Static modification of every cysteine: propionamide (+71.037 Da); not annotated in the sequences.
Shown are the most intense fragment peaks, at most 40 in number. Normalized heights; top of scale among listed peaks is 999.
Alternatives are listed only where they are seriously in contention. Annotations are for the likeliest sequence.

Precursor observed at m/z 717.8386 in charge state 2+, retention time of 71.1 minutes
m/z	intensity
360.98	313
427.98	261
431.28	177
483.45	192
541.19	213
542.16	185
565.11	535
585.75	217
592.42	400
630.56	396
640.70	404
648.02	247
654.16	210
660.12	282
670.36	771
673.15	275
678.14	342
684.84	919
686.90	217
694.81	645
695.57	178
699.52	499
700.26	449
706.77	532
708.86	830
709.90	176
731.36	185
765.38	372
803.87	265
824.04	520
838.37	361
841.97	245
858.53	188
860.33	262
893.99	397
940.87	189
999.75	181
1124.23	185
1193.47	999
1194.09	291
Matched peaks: 427.98 is b4, 541.19 is b5, 565.11 is y4, 660.12 is y5-H2O, 670.36 is b6, 678.14 is y5, 708.86 is prec-H2O(2+), 765.38 is y6, 893.99 is y7, 1193.47 is y10
Best match: IQDAIESLEDCK, 0.99
Formula: C59H99N15O24S | Calculated monoisotopic mass: 1433.6708 Da | Bonds covered: 6 of 11 | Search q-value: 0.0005 | Source protein: phosphoenolpyruvate--glycerone phosphotransferase (CPZ25_014545, A0A4P9CCB3) | Taxon: Eubacterium maltosivorans

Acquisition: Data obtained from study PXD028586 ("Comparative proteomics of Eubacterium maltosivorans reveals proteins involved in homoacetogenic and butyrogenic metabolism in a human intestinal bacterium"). Source species: Eubacterium maltosivorans. Sample conditions: material: cells; time: late exponential phase. enzyme=trypsin. The peptide ions were fragmented by CID; the mass spectrometer was LTQ Orbitrap. Fragments were measured at unit resolution, so match them within 0.5 m/z.